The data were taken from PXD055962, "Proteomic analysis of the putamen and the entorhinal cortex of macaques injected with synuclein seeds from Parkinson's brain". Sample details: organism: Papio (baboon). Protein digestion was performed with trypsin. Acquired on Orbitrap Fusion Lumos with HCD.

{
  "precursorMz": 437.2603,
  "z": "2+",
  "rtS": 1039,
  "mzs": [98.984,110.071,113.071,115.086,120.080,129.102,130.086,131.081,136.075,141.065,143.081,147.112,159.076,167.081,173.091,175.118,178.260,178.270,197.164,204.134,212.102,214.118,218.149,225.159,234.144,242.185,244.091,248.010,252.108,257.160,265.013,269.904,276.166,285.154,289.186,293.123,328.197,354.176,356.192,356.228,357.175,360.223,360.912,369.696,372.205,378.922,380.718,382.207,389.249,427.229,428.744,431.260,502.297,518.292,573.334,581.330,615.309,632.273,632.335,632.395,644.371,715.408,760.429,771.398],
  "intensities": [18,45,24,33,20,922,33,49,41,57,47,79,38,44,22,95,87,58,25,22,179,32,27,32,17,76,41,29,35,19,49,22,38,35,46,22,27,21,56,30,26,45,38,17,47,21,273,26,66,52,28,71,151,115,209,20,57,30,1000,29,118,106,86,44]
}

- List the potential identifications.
  - LKNEITR [0.99]

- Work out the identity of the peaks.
  y1	175.118
y2	276.166
y3	389.249
y4	518.292
y5	632.335
y6	760.429
y6++	380.718
b2	242.185
b3	356.228
y5-NH3	615.309
y6-NH3++	372.205
b2-NH3	225.159
b5-NH3	581.330
p-NH3++	428.744
int. NEI	357.175

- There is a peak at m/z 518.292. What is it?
  Ion y4 is the peak at m/z 518.292: the last 4 residues (EITR), charge 1+.